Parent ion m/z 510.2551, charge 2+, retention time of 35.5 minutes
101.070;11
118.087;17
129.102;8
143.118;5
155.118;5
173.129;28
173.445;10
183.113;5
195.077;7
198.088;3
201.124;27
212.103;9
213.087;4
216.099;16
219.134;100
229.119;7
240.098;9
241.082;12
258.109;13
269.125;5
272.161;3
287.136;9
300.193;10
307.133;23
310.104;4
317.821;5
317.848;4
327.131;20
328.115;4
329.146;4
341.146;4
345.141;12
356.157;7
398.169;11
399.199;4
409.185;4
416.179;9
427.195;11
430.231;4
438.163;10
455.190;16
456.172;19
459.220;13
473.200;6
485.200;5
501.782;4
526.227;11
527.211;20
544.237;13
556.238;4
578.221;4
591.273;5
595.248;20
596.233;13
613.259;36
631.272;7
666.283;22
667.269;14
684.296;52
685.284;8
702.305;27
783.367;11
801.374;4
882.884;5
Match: QESQASAVTV
Estimated confidence: 0.99
Modifications: none; Elemental formula: C41H70N12O18; Bond coverage: 8 of 9; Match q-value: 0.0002; Residues the ladder does not order: Q1-E2
Labelled peaks:
101.070;11 (a_1)
118.087;17 (y_1)
129.102;8 (unknown)
143.118;5 (unknown)
155.118;5 (unknown)
173.129;28 (unknown)
173.445;10 (unknown)
183.113;5 (unknown)
195.077;7 (unknown)
198.088;3 (SQ-H2O internal)
201.124;27 (y_2-H2O)
212.103;9 (unknown)
213.087;4 (unknown)
216.099;16 (SQ internal)
219.134;100 (y_2)
229.119;7 (unknown)
240.098;9 (b_2-H2O)
241.082;12 (b_2-NH3)
258.109;13 (b_2)
269.125;5 (SQA-H2O internal)
272.161;3 (AVT internal)
287.136;9 (SQA internal)
300.193;10 (y_3-H2O)
307.133;23 (unknown)
310.104;4 (unknown)
317.821;5 (unknown)
317.848;4 (unknown)
327.131;20 (b_3-H2O)
328.115;4 (b_3-NH3)
329.146;4 (unknown)
341.146;4 (unknown)
345.141;12 (b_3)
356.157;7 (unknown)
398.169;11 (unknown)
399.199;4 (unknown)
409.185;4 (unknown)
416.179;9 (ESQA internal)
427.195;11 (unknown)
430.231;4 (unknown)
438.163;10 (unknown)
455.190;16 (b_4-H2O)
456.172;19 (b_4-NH3)
459.220;13 (unknown)
473.200;6 (b_4)
485.200;5 (unknown)
501.782;4 (unknown)
526.227;11 (b_5-H2O)
527.211;20 (b_5-NH3)
544.237;13 (b_5)
556.238;4 (unknown)
578.221;4 (unknown)
591.273;5 (unknown)
595.248;20 (unknown)
596.233;13 (unknown)
613.259;36 (b_6-H2O)
631.272;7 (b_6)
666.283;22 (unknown)
667.269;14 (unknown)
684.296;52 (b_7-H2O)
685.284;8 (b_7-NH3)
702.305;27 (b_7)
783.367;11 (b_8-H2O)
801.374;4 (b_8)
882.884;5 (unknown)

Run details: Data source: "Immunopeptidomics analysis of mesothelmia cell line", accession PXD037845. The material is from Homo sapiens. Enzyme field: none; sample not digested. Spectra were acquired on Orbitrap Fusion.